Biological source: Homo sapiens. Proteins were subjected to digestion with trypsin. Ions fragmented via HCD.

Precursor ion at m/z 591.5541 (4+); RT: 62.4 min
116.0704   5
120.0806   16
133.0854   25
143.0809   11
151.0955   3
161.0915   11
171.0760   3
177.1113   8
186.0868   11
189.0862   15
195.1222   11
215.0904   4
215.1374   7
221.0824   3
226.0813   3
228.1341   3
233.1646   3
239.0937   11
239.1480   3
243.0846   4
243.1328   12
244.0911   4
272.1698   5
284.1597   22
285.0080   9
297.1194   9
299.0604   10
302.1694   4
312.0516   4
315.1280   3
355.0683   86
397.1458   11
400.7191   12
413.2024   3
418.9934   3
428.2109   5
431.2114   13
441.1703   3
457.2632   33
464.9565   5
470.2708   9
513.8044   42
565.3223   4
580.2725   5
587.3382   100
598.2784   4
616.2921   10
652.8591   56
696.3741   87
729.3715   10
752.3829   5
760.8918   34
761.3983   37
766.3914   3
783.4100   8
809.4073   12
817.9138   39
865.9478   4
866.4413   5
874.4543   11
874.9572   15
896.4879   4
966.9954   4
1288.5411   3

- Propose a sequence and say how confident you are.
  STLEGQLNESMFLLSSRPTPR (prob. 0.99)

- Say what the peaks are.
  immonium F	120.0806
a2	161.0915
b2-H2O	171.0760
internal-GQ	186.0868
b2	189.0862
internal-TL	215.1374
internal-NE-H2O	226.0813
internal-LN	228.1341
internal-LE	243.1328
internal-NE	244.0911
y2	272.1698
b3-H2O	284.1597
internal-EGQ-H2O	297.1194
b3	302.1694
internal-EGQ	315.1280
y7(2+)	400.7191
b4-H2O	413.2024
internal-LEGQ	428.2109
b4	431.2114
y8(2+)	457.2632
y4	470.2708
y9(2+)	513.8044
y10(2+)	587.3382
b6-H2O	598.2784
b6	616.2921
y11(2+)	652.8591
y12(2+)	696.3741
b7	729.3715
y13-NH3(2+)	752.3829
y13(2+)	760.8918
y13(2+) 13C	761.3983
y7-NH3	783.4100
y14-NH3(2+)	809.4073
y14(2+)	817.9138
y15-NH3(2+)	865.9478
y15(2+)	874.4543
y15(2+) 13C	874.9572
y8-NH3	896.4879
y17(2+)	966.9954

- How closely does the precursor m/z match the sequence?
  The deviation from the calculated m/z of 591.5561 is -3.3 ppm.

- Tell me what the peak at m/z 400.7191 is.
  What appears at m/z 400.7191 is y7(2+), namely the last 7 residues (SSRPTPR), charge 2+.

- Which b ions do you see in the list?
  b2, b3, b4, b6 and b7.

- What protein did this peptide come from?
  Serine/threonine-protein kinase ULK4 (ULK4, Q96C45), residues 348 to 368.